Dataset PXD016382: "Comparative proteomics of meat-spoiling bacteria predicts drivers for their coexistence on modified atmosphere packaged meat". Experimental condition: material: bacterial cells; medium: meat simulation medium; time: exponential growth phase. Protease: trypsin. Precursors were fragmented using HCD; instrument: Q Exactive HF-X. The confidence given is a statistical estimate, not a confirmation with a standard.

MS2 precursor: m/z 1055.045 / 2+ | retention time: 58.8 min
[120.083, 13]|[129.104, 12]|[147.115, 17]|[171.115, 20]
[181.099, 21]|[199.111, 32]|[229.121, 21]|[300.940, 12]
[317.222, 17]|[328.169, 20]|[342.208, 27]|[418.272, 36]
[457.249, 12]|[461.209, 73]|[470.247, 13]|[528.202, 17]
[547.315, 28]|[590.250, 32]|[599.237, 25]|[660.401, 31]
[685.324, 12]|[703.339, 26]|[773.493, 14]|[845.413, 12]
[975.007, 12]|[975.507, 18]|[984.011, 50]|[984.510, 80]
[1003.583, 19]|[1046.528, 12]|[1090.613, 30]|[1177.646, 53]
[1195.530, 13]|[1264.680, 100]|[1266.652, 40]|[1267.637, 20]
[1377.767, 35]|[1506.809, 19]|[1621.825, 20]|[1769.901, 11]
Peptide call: AAPTFDELSSSTEILETGIK
Confidence in the match: 99%
Mods: none
Elemental formula: C92H149N21O35
Explained intensity: 79%
Bonds covered: 14 of 19
Measured neutral mass: 2108.075 Da
Order taken from the database: P3-F5, T12-E13, G18-I19
What each peak is: 147.115 [y_1]; 317.222 [y_3]; 418.272 [y_4]; 547.315 [y_5]; 660.401 [y_6]; 773.493 [y_7]; 1003.583 [y_9]; 1090.613 [y_10]; 1177.646 [y_11]; 1264.680 [y_12]; 1377.767 [y_13]; 1506.809 [y_14]; 1621.825 [y_15]; 984.011 [y_18 2+]; 845.413 [b_8]; 129.104 [y_1-H2O]; 975.007 [y_18-H2O 2+]; 470.247 [b_5-H2O]; 1046.528 [precursor-NH3 2+]; 171.115 [int. GI]; 181.099 [int. PT-H2O]; 199.111 [int. PT]; 461.209 [int. PTFD]; 590.250 [int. PTFDE]; 703.339 [int. PTFDEL]; 120.083 [imm F]; 975.507 [y_18-H2O 2+ 13C]; 984.510 [y_18 2+ 13C]